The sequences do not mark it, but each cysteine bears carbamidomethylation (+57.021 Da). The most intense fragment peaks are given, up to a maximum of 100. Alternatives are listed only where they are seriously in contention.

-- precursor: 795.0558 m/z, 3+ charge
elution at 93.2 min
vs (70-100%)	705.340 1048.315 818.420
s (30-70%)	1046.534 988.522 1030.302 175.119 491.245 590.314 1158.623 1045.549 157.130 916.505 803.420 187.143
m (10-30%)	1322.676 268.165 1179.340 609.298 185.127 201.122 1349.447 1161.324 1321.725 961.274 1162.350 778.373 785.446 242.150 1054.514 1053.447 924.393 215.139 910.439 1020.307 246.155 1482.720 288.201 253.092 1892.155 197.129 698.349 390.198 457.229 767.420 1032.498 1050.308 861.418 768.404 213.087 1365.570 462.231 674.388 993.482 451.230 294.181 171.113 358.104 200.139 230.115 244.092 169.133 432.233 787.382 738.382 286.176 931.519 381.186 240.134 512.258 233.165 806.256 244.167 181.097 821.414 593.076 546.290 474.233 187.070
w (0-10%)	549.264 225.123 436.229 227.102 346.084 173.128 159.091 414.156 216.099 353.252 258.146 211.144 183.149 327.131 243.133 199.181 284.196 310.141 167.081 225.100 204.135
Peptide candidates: {"ALTLQEDMCYLEIEKEELR": 0.99}
Mods: only the fixed ones
Error: +0.4 ppm
Share of listed intensity explained: 16%
Bonds covered: 10 of 18
Source protein: Coiled-coil domain-containing protein 40 (g.30339, A0A1B6F188)
Position in protein: 643-661
Order taken from the database: A1-L2, L4-Y10
Peak assignments: y1 +R = 175.12; y2 +L = 288.20; y4 +EE = 546.29; y5 +K = 674.39; y6 +E = 803.42; y7 +I = 916.51; y8 +E = 1045.55; y9 +L = 1158.62; b2 +AL = 185.13; b3 +T = 286.18; b3-H2O = 268.17; b15-H2O²⁺ = 910.44

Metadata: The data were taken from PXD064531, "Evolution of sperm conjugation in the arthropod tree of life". Recorded for this sample: organism: Cuerna striata; material: spermatostyles (pooled from several males); extract: SDS-PAGE gel slice, in-gel tryptic digest; fraction: gel slice 2. Digestion enzyme: trypsin. Source instrument: Orbitrap Fusion Lumos.